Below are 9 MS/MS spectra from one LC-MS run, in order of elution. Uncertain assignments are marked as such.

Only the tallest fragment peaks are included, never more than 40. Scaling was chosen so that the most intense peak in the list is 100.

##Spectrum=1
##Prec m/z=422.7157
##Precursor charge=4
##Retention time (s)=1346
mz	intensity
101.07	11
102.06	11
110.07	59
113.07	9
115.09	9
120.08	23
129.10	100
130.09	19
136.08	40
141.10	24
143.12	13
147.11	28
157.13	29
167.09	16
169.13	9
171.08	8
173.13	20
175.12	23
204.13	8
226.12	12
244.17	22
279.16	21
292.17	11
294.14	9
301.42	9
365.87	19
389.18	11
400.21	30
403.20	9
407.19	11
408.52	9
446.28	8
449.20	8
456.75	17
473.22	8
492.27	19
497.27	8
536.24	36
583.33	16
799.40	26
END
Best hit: DKYEPAAISEHGNKK selected as M+1
Probability correct: 99%
What each peak is: E immonium = 102.06 | H immonium = 110.07 | y1-H2O+ = 129.10 | y1-NH3+ = 130.09 | Y immonium = 136.08 | y1+ = 147.11 | b2-H2O+ = 226.12 | y5++ = 292.17 | b3-H2O+ = 389.18 | y7++ = 400.21 | b3+ = 407.19 | y4+ = 446.28 | y8++ = 456.75 | y9++ = 492.27 | b4+ = 536.24 | y5+ = 583.33 | y7+ = 799.40

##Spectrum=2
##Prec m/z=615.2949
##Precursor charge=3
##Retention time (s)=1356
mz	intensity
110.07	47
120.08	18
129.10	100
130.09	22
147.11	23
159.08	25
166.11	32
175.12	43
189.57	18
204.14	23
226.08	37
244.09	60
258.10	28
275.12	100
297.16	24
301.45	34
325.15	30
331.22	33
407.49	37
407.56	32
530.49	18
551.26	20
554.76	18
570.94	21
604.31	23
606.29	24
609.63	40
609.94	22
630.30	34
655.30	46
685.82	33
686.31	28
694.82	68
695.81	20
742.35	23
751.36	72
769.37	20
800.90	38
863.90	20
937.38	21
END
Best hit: ENVIETMK[Carbamyl]HDGTDRR
Probability correct: 70%
Other candidates: something else (confidence 30%)
What each peak is: H immonium = 110.07 | internal GT = 159.08 | y2++ = 166.11 | y1+ = 175.12 | b2-H2O+ = 226.08 | b2+ = 244.09 | b3-H2O+ = 325.15 | y2+ = 331.22 | b9-NH3++ = 554.76 | precursor-NH3+++ = 609.63 | y10++ = 630.30 | y11-H2O++ = 685.82 | y11-NH3++ = 686.31 | y11++ = 694.82 | y12-H2O++ = 742.35 | y12++ = 751.36 | y13++ = 800.90

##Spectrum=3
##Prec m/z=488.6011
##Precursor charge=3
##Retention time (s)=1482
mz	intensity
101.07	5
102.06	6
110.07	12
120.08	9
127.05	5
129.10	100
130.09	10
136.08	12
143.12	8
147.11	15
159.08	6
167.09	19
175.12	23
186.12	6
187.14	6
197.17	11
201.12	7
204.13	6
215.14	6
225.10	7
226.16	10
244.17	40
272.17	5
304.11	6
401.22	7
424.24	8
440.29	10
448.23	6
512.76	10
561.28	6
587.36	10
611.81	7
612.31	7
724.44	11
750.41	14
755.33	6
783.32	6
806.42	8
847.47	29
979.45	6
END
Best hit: KITSDLDGH[Carbamidomethyl]PVPK
Probability correct: 45%
Other candidates: KITSDLD[Carbamidomethyl]GHPVPK (confidence 30%); something else (confidence 25%)
Same sequence; the site is what is uncertain.
What each peak is, taking the likeliest candidate: H immonium = 110.07 | y1-H2O+ = 129.10 | y1-NH3+ = 130.09 | y1+ = 147.11 | y2-H2O+ = 226.16 | y2+ = 244.17 | internal TSD = 304.11 | y4+ = 440.29 | internal GH[Carbamidomethyl]PV = 448.23 | b9++ = 512.76 | b10++ = 561.28 | y11++ = 611.81 | y11++ isotope = 612.31 | y7+ = 806.42

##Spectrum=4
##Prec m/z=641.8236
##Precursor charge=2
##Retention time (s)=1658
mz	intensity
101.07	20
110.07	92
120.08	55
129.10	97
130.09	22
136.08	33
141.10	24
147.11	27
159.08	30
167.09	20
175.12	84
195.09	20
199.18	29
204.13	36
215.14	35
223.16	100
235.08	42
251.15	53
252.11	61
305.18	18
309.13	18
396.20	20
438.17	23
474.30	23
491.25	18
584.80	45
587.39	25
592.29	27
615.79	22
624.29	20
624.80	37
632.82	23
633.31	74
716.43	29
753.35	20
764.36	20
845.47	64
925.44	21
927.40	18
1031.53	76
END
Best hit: NHE[Carbamidomethyl]EEISVLR
Probability correct: 75%
Other candidates: something else (confidence 25%)
What each peak is: H immonium = 110.07 | y1+ = 175.12 | b2-NH3+ = 235.08 | b2+ = 252.11 | b3+ = 438.17 | y4+ = 474.30 | y9++ = 584.80 | y5+ = 587.39 | precursor-H2O++ = 632.82 | precursor-NH3++ = 633.31 | y6+ = 716.43 | y7+ = 845.47

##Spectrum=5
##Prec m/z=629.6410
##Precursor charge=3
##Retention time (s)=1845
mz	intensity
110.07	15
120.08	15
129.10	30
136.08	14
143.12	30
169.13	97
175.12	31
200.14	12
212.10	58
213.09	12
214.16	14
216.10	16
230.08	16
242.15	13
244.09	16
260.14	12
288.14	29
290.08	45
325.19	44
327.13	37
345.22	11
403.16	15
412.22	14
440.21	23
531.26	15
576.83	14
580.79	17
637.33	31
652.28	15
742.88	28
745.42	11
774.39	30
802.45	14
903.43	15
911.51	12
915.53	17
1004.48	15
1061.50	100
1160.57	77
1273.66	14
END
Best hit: [Carbamyl]-IMDPNIVGTEHYEVAR
Probability correct: 80%
Other candidates: something else (confidence 20%)
What each peak is: H immonium = 110.07 | a1+ = 129.10 | Y immonium = 136.08 | y1+ = 175.12 | internal PN = 212.10 | internal DP = 213.09 | a2+ = 260.14 | b2+ = 288.14 | internal PNI = 325.19 | internal DPN = 327.13 | y3+ = 345.22 | b3+ = 403.16 | internal DPNI = 440.21 | y9++ = 531.26 | y10++ = 580.79 | y5+ = 637.33 | y13++ = 742.88 | y6+ = 774.39 | y7+ = 903.43 | y8+ = 1004.48 | y9+ = 1061.50 | y10+ = 1160.57 | y11+ = 1273.66

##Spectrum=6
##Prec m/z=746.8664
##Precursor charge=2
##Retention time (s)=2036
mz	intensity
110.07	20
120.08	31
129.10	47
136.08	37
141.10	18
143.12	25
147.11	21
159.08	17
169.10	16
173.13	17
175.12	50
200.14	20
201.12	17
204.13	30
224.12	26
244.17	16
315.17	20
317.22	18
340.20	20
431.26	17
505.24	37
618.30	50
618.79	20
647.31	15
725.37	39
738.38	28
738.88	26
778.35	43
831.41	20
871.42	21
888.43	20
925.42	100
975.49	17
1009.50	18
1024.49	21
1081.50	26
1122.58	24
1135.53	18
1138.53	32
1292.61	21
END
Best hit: VTGPGGVFC[Carbamidomethyl]IGSE[Carbamidomethyl]R
Probability correct: 70%
Other candidates: something else (confidence 30%)
What each peak is: F immonium = 120.08 | internal TG = 159.08 | a2+ = 173.13 | y1+ = 175.12 | b2+ = 201.12 | y4+ = 505.24 | y11++ = 618.30 | y6+ = 778.35 | y7+ = 925.42 | y8+ = 1024.49 | y9+ = 1081.50 | y10+ = 1138.53 | y12+ = 1292.61

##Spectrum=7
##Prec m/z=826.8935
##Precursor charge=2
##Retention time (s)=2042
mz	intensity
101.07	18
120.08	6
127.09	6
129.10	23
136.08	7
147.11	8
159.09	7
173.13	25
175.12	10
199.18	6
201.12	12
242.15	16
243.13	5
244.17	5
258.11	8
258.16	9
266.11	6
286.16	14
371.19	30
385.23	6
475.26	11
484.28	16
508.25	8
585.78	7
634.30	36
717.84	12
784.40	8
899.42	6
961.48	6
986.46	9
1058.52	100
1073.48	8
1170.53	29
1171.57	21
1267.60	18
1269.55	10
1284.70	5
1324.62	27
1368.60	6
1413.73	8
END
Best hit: TVQGPPSSDYIFE[Carbamidomethyl]R
Probability correct: 40%
Other candidates: something else (confidence 60%)
What each peak is: Q immonium = 101.07 | F immonium = 120.08 | Y immonium = 136.08 | a2+ = 173.13 | y1+ = 175.12 | b2+ = 201.12 | y3+ = 508.25 | y9++ = 585.78 | y10++ = 634.30 | y12-H2O++ = 717.84 | y5+ = 784.40 | y6+ = 899.42 | y7+ = 986.46 | y8+ = 1073.48 | y9+ = 1170.53 | y10+ = 1267.60 | y11+ = 1324.62

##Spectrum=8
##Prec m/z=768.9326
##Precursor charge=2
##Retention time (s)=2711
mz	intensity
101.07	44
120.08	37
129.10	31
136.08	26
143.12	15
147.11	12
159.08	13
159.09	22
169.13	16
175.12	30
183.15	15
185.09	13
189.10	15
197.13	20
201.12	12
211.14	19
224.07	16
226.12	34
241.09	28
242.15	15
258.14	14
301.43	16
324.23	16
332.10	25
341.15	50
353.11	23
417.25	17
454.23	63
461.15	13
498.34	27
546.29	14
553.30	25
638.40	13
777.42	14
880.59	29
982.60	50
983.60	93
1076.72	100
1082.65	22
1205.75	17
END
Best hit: [Carbamidomethyl]-NC[Carbamidomethyl]EPVIGLVPILR
Probability correct: 40%
Other candidates: something else (confidence 60%)
What each peak is: y1+ = 175.12 | internal PIL = 324.23 | b2+ = 332.10 | b3+ = 461.15 | y4+ = 498.34 | y8+ = 880.59 | y10+ = 1076.72 | y11+ = 1205.75

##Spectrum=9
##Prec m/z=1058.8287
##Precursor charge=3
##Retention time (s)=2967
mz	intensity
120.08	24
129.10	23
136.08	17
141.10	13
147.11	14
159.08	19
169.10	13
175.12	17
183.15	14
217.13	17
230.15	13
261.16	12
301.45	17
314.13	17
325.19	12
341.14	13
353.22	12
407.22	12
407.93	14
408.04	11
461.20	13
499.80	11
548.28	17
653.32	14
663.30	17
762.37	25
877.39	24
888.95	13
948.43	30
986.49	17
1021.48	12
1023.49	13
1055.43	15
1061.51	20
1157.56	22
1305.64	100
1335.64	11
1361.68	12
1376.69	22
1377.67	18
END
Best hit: ETQYVDDGFPTDFPAIAPFLADVDTSQGR selected as M+2
Probability correct: 90%
What each peak is: F immonium = 120.08 | Y immonium = 136.08 | internal PA-CO = 141.10 | internal PA = 169.10 | y1+ = 175.12 | internal FL = 261.16 | internal PTD = 314.13 | b3-H2O+ = 341.14 | internal PAIA = 353.22 | internal FPTD = 461.20 | y5+ = 548.28 | y12++ = 653.32 | y6+ = 663.30 | y7+ = 762.37 | y8+ = 877.39 | y9+ = 948.43 | b9+ = 1055.43 | y10+ = 1061.51 | y12+ = 1305.64 | y13+ = 1376.69

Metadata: The sample was taken from Equus caballus. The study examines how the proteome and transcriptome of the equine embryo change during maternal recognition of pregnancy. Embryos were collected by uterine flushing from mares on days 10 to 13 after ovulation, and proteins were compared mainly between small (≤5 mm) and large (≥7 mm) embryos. The protease used was trypsin. The measurements used Q Exactive HF as the mass spectrometer and HCD for fragmentation.